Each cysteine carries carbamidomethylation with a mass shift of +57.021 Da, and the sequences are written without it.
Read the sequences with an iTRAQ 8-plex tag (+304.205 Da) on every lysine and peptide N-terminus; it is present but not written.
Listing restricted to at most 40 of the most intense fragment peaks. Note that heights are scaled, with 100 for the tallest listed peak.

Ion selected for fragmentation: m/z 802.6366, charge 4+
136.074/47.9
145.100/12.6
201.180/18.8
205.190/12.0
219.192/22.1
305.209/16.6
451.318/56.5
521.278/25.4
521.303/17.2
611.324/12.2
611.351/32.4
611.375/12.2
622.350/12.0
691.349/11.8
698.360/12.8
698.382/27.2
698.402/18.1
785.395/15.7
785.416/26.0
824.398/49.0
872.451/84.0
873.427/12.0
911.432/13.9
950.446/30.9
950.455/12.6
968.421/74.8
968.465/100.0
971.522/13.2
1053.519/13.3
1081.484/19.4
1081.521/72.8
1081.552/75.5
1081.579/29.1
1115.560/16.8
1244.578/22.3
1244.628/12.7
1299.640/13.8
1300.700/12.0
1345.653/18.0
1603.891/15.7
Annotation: y1 +K 451.318; y2 +C 611.351; y3 +S 698.382; y4 +S 785.416; y5 +S 872.451; y6 +V 971.522; y8 +GS 1115.560; b2 +TD 521.278; b5 +TSD 824.398; b6 +S 911.432; b7 +G 968.465; b8 +L 1081.521; b9 +Y 1244.578; b10 +T 1345.653; b4-H2O 691.349; b7-H2O 950.446; immonium Y 136.074
Hits:
  TDTSDSGLYTCTITNSAGSVSSSCK, 99%
Elemental formula: C116[13C]14H215N35[15N]2O52S2
Calculated mass: 3206.5169 Da
Error: +0.1 ppm
Explained intensity: 58%
Bonds covered: 14 of 24
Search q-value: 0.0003
Species: Felis catus
Measured neutral mass: 3206.517 Da
Order taken from the database: T1-D2, T3-D5, C11-A17, G18-S19

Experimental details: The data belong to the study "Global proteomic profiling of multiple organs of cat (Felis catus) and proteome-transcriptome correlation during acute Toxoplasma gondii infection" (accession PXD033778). organism=Felis catus. Conditions of this sample: time: 7 days post-infection. The digestion used trypsin. Mass spectrometer: TripleTOF 5600.